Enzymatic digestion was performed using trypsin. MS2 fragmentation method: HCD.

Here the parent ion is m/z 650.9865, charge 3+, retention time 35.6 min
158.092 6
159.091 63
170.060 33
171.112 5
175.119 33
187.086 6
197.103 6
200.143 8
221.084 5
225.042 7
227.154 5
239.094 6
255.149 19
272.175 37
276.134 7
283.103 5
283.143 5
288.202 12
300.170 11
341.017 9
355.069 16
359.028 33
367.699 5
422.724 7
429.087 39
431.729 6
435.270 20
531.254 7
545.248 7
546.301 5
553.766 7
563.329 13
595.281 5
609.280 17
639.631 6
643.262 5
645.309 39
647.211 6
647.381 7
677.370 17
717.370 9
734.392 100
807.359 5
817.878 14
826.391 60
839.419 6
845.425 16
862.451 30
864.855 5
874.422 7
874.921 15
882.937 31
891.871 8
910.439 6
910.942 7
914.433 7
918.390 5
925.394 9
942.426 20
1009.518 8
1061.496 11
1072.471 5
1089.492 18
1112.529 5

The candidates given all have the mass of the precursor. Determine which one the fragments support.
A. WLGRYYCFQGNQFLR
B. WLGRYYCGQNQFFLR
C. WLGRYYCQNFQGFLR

It's A: WLGRYYCFQGNQFLR. In terms of matched b and y ions, the counts are 19 for A, 10 for B and 10 for C.

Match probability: 0.99
Peak annotations:
158.092: y1-NH3
159.091: immonium W
171.112: internal LG
175.119: y1
272.175: a2
276.134: internal FQ
288.202: y2
300.170: b2
367.699: y6(2+)
431.729: y7(2+)
435.270: y3
545.248: b8(2+)
546.301: y4-NH3
563.329: y4
609.280: b9(2+)
645.309: prec-NH3(3+)
677.370: y5
717.370: y6-NH3
734.392: y6
817.878: y13-NH3(2+)
826.391: y13(2+)
839.419: b6
845.425: y7-NH3
862.451: y7
874.422: y14-NH3(2+)
874.921: y14-NH3(2+)+i
882.937: y14(2+)
914.433: a7
925.394: b7-NH3
942.426: b7
1009.518: y8
1061.496: a8
1072.471: b8-NH3
1089.492: b8
1112.529: y9